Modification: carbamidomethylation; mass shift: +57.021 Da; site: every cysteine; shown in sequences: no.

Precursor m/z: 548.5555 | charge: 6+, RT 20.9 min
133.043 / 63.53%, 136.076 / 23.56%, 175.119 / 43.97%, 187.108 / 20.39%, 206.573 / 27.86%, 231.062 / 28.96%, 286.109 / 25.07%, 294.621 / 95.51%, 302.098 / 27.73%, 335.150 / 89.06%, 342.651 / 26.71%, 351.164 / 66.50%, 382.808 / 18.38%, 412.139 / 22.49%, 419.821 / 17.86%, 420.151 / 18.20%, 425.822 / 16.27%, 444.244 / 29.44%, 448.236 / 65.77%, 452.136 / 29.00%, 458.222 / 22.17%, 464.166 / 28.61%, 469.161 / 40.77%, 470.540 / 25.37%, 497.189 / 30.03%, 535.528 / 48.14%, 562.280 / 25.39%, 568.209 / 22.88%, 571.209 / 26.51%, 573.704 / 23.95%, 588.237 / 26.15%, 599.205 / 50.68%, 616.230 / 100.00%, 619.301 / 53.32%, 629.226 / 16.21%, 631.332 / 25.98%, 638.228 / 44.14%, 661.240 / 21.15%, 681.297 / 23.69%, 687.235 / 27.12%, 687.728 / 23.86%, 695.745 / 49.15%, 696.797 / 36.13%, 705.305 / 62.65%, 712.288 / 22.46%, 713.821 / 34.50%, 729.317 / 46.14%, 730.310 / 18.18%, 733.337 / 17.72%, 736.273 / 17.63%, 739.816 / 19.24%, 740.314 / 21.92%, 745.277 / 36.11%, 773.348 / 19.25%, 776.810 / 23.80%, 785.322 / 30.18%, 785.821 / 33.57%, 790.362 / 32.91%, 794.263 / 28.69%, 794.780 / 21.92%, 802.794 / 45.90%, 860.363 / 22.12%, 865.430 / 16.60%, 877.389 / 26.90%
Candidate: CNHGFILSHNNDCIDVDECASGNGNLCR and a potassium ion in place of a proton (+37.956 Da), position not fixed by the fragments
Assignment confidence: fairly high, 90%
Protein match: Fibrillin-1 (FBN1, P35555)
Position in protein: 1916-1943
Taxon: Homo sapiens
Observed mass: 3285.289 Da
Fragment assignments:
a1 133.043
y1 175.119
b3^2+ 206.573
y2 335.150
b3 412.139
y3 448.236
b4-NH3 452.136
b4 469.161
b12^3+ 470.540
y4 562.280
a5 588.237
b5-NH3 599.205
b5 616.230
y5 619.301
y11-H2O^2+ 629.226
y11^2+ 638.228
y12-NH3^2+ 687.235
y12^2+ 695.745
b12-NH3^2+ 696.797
b12^2+ 705.305
b6-NH3 712.288
b6 729.317
y6 733.337
y13-H2O^2+ 736.273
y13^2+ 745.277
y7-NH3 773.348
b13-NH3^2+ 776.810
b13^2+ 785.322
b13^2+ 13C 785.821
y7 790.362
y14^2+ 802.794
y8-NH3 860.363
y8 877.389

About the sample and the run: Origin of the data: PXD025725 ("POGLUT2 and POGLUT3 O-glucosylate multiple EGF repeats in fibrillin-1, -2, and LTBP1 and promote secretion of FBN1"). organism=Homo sapiens. Conditions of this sample: strain: HEK293T; material: recombinant protein purified from conditioned medium; genotype: wild type; protein: FBN1 C-terminal fragment. The protease here was trypsin. Which instrument and fragmentation? Q Exactive and HCD.